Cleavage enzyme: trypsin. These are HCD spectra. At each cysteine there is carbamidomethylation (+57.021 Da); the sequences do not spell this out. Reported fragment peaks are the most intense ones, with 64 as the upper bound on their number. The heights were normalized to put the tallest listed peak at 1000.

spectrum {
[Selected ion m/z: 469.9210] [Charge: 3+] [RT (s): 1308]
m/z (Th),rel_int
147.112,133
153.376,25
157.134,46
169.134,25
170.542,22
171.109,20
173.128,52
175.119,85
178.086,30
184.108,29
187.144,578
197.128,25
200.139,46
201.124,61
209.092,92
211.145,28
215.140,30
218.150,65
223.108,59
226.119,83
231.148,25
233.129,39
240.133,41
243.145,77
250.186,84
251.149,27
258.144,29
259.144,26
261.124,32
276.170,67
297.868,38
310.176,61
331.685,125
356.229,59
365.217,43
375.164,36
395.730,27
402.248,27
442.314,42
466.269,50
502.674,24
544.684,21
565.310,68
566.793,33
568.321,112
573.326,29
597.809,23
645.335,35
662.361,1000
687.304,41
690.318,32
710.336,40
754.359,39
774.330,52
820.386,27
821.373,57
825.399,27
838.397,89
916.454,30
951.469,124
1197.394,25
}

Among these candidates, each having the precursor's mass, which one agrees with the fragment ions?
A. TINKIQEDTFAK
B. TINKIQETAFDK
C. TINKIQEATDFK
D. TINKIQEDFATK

A
Matches among the b and y ions: 8 for A, 5 for B, 5 for C and 6 for D.

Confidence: firm, 99%
Annotation: {"y1 +K": 147.112, "y2 +A": 218.150, "y3 +F": 365.217, "y4 +T": 466.269, "y6 +ED": 710.336, "y7 +Q": 838.397, "y8 +I": 951.469, "b2 +TI": 215.140, "y2-H2O": 200.139, "y2-NH3": 201.124, "y7-H2O": 820.386, "y7-NH3": 821.373, "y11-NH3²⁺": 645.335, "b2-H2O": 197.128, "a2": 187.144, "INK internal": 356.229}